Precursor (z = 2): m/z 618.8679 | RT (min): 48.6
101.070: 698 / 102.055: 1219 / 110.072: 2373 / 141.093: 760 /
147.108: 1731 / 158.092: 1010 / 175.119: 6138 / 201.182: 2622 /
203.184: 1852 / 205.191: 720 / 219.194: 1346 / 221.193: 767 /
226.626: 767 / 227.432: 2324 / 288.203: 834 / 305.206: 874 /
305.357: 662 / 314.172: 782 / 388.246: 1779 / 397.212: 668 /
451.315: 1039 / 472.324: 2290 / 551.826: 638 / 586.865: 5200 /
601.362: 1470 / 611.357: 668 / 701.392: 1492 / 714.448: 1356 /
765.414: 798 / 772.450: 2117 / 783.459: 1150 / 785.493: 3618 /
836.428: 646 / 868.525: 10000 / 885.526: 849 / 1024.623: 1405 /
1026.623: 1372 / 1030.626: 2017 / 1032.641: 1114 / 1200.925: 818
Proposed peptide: (+304.21)-M(+15.99)ALEALLR
Assignment confidence: 99%
Also possible: none found
Mods: an iTRAQ 8-plex tag on the N-terminus and oxidation on M1
Bond coverage: 6 of 7
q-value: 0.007
Assignments: 102.055 (E immonium), 158.092 (y1-NH3), 175.119 (y1), 288.203 (y2), 314.172 (int. ALE), 472.324 (y4), 586.865 (parent-CH4SO(2+)), 601.362 (y5), 714.448 (y6), 765.414 (b4), 772.450 (b5-CH4SO), 785.493 (y7)

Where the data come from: Species of origin: Capra hircus. The sample: strain: Anhui white goat; material: ovary; itraq mix: prepubertal and pubertal ovaries. Digestion of the proteins employed trypsin. These spectra were measured on Q Exactive HF.